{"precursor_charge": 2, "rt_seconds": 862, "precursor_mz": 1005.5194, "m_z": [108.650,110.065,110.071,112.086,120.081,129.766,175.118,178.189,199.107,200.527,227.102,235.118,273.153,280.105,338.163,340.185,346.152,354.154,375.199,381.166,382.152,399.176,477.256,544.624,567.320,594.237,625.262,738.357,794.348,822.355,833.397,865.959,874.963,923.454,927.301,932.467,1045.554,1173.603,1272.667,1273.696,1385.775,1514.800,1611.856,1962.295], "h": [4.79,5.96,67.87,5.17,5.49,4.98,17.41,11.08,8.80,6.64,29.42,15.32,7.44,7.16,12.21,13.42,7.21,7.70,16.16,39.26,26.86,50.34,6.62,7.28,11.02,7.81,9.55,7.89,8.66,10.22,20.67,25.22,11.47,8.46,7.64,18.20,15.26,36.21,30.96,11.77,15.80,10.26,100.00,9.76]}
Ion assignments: 175.118: y1 +R, 375.199: y3 +AE, 833.397: y7, 932.467: y8 +V, 1045.554: y9 +L, 1173.603: y10 +Q, 1272.667: y11 +V, 1385.775: y12 +I, 1514.800: y13 +E, 1611.856: y14 +P, 874.963: y15++ +H, 399.176: b3 +FNH, 625.262: b5 +PE, 738.357: b6 +I, 865.959: y15-H2O++, 923.454: y16-NH3++, 381.166: b3-H2O, 382.152: b3-NH3, 199.107: internal PE-CO, 227.102: internal PE, 235.118: internal HP, 340.185: internal PEI, 110.071: immonium H, 112.086: immonium R-NH3, 120.081: immonium F
Best candidate: FNHPEIVQLVSELEAER (prob. 99%)
Modified residues: none; Chemical formula: C89H140N24O29; Mass error: +1.2 ppm; Intensity explained: 80%; Bonds covered: 11 of 16; Observed mass: 2009.024 Da

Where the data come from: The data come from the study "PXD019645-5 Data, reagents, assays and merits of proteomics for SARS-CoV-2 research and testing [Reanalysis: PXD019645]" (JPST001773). Digestion protease: trypsin. Spectra were acquired on Orbitrap Fusion Lumos.